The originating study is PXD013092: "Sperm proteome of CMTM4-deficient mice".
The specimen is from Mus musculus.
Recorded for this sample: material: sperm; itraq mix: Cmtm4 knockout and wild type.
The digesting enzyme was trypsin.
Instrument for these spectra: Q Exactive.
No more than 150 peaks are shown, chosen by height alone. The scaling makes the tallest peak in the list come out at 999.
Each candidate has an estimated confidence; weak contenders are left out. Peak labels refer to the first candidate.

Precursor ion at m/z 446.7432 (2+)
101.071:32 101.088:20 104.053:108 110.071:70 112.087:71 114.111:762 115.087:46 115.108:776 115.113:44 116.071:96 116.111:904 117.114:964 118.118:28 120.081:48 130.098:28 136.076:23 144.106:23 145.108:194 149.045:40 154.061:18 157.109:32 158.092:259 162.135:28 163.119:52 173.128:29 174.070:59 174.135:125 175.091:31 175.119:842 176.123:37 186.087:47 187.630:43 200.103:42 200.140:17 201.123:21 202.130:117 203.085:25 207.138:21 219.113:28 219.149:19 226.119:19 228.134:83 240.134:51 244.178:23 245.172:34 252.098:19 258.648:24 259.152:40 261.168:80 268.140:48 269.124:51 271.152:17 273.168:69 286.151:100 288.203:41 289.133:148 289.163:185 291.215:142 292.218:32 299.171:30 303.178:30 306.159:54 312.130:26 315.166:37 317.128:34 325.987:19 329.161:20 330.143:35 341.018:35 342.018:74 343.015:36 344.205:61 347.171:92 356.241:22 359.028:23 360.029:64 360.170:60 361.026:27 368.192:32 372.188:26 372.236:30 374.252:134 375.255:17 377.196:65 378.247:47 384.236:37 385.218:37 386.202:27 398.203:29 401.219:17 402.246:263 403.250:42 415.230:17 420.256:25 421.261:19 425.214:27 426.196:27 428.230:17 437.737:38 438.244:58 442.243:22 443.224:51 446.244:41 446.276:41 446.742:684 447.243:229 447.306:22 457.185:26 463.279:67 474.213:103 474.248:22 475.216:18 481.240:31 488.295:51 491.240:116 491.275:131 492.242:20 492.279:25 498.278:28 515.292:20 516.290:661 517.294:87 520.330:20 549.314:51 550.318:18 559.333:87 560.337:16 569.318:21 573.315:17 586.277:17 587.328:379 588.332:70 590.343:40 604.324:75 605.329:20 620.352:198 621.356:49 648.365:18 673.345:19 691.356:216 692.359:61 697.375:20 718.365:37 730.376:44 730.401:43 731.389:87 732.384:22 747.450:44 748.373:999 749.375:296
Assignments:
* 175.12 = y1
* 306.16 = y2
* 377.20 = y3
* 491.24 = y4
* 604.32 = y5
* 691.36 = y6
* 202.13 = b1
* 289.16 = b2
* 402.25 = b3
* 516.29 = b4
* 587.33 = b5
* 718.37 = b6
* 157.11 = y1-H2O
* 158.09 = y1-NH3
* 289.13 = y2-NH3
* 360.17 = y3-NH3
* 474.21 = y4-NH3
* 673.35 = y6-H2O
* 271.15 = b2-H2O
* 384.24 = b3-H2O
* 498.28 = b4-H2O
* 569.32 = b5-H2O
* 174.14 = a1
* 261.17 = a2
* 374.25 = a3
* 488.30 = a4
* 559.33 = a5
* 437.74 = p-H2O++
* 446.74 = p++
* 173.13 = SI-CO internal
* 175.09 = AM-CO internal
* 186.09 = NA internal
* 200.14 = IN-CO internal
* 201.12 = SI internal
* 203.09 = AM internal
* 228.13 = IN internal
* 299.17 = INA internal
* 315.17 = SIN internal
* 317.13 = NAM internal
* 386.20 = SINA internal
* 104.05 = imm M
* 112.09 = imm R-NH3
* 145.11 = cleaved tag
* 114.11 = tag reporter
* 115.11 = tag reporter
* 115.11 = tag reporter
* 116.11 = tag reporter
* 117.11 = tag reporter
* 118.12 = tag reporter iso1
* 176.12 = y1 iso1
* 375.26 = a3 iso1
* 403.25 = b3 iso1
* 447.24 = p++ iso1
* 475.22 = y4-NH3 iso1
* 492.24 = y4 iso1
* 517.29 = b4 iso1
* 560.34 = a5 iso1
* 588.33 = b5 iso1
* 605.33 = y5 iso1
* 692.36 = y6 iso1
Match: [+144.1021]-GSINAMR
Confidence: 99%
Molecular formula: C33[13C]3H65N12[15N]O11S
Calculated mass: 891.4718 Da
Mass error: +0.0 ppm
Share of listed intensity explained: 67%
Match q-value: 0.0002
Measured neutral mass: 891.472 Da
Residues the ladder does not order: none